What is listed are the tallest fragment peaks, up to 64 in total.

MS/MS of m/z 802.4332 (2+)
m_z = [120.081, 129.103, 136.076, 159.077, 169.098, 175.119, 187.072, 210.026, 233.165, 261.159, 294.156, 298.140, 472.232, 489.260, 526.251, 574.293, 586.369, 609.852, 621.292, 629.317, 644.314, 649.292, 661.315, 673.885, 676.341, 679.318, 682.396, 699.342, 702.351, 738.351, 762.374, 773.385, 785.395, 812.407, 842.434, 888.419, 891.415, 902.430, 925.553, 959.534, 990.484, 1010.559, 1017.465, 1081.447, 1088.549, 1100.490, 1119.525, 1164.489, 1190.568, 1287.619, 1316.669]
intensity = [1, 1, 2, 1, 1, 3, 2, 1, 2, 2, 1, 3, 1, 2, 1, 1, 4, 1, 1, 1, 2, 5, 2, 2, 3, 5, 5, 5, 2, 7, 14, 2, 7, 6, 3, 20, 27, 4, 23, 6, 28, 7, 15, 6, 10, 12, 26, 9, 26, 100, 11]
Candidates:
  (-17.03)-QEQPGRPLEGLQIR (confidence 90%)
Formula: C69H114N22O22 | Monoisotopic mass: 1602.8478 Da | Precursor error: +2.5 ppm | Matched intensity: 12% | Species: Toxoplasma gondii | Measured neutral mass: 1602.852 Da | Residues whose order the peaks leave open: Q1-E2, Q3-R6, P7-E9, G10-Q12
Ion assignments: 175.119 [y1], 586.369 [y5], 609.852 [y11-NH3 2+], 673.885 [y12-NH3 2+], 679.318 [b6], 682.396 [y12 2+], 925.553 [y8], 1316.669 [b12]
Likely also present: DAQPAEVELC(+57.02)WQR/2 at m/z 801.37, with 187.072 [b2], 489.260 [y3], 649.292 [y4], 762.374 [y5], 891.415 [y6], 990.484 [y7], 1119.525 [y8], 1190.568 [y9], 1287.619 [y10]

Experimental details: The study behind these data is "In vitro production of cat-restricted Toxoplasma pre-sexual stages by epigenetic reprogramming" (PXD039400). Species listed for the study: Homo sapiens and Toxoplasma gondii RH. Recorded for this sample: strain: RH AP2XII-1 mAID / AP2XI-2 mAID; material: infected human foreskin fibroblast cells; genotype: AP2XII-1 and AP2XI-2 conditional double knockdown (auxin-inducible degron); treatment: indole-3-acetic acid (AP2 depletion); time: 48 h; medium: DMEM with 10% fetal bovine serum. The protease here was trypsin. The experiment used Q Exactive HF as its mass spectrometer.